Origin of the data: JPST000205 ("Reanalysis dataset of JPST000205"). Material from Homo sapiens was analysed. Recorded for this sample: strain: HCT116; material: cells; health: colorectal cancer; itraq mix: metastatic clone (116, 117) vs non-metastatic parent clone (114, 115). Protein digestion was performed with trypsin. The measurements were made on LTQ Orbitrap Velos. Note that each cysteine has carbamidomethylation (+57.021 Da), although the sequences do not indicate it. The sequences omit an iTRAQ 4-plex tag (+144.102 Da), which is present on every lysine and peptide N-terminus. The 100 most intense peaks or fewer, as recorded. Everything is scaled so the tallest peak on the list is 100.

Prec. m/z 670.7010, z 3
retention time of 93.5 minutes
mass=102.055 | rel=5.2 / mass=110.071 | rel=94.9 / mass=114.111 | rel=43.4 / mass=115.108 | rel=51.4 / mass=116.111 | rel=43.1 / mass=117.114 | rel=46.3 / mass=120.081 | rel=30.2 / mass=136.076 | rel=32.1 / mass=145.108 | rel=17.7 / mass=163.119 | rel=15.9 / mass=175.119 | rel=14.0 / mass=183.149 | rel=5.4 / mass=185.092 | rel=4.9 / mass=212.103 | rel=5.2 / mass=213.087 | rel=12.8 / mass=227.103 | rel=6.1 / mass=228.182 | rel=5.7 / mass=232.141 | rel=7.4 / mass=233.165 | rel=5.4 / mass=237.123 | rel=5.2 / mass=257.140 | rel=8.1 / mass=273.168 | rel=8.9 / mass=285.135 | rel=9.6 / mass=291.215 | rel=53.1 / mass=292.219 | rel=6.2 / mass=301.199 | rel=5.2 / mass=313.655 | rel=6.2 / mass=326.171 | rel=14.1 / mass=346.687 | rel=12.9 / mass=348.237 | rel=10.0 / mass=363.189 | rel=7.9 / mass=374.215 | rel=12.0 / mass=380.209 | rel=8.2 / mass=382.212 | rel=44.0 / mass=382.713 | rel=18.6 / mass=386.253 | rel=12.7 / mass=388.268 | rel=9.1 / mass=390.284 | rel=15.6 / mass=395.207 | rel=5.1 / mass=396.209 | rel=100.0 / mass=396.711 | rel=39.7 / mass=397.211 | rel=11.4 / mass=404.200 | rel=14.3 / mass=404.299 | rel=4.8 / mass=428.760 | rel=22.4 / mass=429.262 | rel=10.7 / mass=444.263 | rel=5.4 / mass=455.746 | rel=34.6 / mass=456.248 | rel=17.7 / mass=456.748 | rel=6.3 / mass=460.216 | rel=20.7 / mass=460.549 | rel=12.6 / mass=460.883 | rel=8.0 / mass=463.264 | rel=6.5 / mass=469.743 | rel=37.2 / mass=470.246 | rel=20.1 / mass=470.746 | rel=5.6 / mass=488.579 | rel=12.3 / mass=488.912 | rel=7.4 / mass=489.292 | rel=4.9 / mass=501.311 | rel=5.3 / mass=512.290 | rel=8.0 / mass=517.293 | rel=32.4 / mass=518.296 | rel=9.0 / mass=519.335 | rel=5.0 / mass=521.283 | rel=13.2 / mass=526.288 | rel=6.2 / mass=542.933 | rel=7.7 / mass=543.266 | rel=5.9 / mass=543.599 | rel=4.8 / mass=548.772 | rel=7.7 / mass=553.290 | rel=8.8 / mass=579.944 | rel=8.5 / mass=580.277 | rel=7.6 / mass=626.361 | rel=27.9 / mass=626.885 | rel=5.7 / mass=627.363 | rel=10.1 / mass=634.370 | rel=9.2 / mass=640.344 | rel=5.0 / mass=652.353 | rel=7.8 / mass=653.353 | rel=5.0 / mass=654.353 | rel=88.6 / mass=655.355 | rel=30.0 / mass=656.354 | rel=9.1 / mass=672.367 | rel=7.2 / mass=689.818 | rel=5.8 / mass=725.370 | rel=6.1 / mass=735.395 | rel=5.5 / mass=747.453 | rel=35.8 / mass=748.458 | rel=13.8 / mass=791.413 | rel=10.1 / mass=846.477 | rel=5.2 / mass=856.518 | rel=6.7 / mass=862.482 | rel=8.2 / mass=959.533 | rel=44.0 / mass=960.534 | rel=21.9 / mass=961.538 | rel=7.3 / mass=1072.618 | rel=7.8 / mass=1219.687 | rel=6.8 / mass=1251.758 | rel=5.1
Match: QIMHHFIPDLLFAQR
Estimated confidence: almost certain
Formula: C91[13C]3H144N25[15N]O21S; Calculated mass: 2009.0791 Da; Share of listed intensity explained: 62%; Cleavages seen: 13 of 14; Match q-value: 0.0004; From protein: Paired amphipathic helix protein Sin3a (SIN3A, Q96ST3); Protein positions: 814-828; Species: Homo sapiens; Order taken from the database: A13-Q14
Matched peaks: imm H = 110.07; reporter ion = 114.11; reporter ion = 115.11; reporter ion = 116.11; reporter ion = 117.11; imm F = 120.08; intact tag = 145.11; y1 = 175.12; int(PD-CO) = 185.09; int(PD) = 213.09; int(HF-CO) = 257.14; b1 = 273.17; int(HF) = 285.14; int(IPD) = 326.17; y3 = 374.22; b2 = 386.25; b5 2+ = 396.21; b5 2+ isotope = 396.71; b5 2+ 2nd isotope = 397.21; b6 2+ = 469.74; b6 2+ isotope = 470.25; b6 2+ 2nd isotope = 470.75; b3 = 517.29; b3 isotope = 518.30; y4 = 521.28; b7 2+ = 526.29; a4 = 626.36; a4 isotope = 627.36; y5 = 634.37; b4 = 654.35; b4 isotope = 655.36; b4 2nd isotope = 656.35; y6 = 747.45; y6 isotope = 748.46; b5 = 791.41; y7 = 862.48; y8 = 959.53; y8 isotope = 960.53; y8 2nd isotope = 961.54; y9 = 1072.62; y10 = 1219.69